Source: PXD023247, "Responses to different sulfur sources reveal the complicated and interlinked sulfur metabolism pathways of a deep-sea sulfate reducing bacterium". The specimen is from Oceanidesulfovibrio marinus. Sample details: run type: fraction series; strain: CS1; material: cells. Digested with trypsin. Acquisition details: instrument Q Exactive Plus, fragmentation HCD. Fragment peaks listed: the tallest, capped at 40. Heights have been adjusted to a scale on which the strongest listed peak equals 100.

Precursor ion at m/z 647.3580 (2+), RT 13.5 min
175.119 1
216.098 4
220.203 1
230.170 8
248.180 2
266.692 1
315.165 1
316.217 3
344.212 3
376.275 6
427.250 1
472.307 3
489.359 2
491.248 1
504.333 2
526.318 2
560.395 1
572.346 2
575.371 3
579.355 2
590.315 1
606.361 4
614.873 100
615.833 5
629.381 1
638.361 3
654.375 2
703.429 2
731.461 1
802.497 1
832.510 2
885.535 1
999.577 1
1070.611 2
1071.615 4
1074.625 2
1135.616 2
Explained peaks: 216.098 [b2] | 230.170 [intact tag] | 315.165 [b3] | 376.275 [y1] | 489.359 [y2] | 560.395 [y3] | 731.461 [y5] | 832.510 [y6]
Suggested sequence: SQVM[Oxidation]TGNAIK[TMT6plex] (confidence 0.90)
PTMs: oxidation on M4 and a TMT 6/10/11-plex tag on K10
Elemental formula: C51[13C]4H97N14[15N]O18S
Cleavages seen: 7 of 9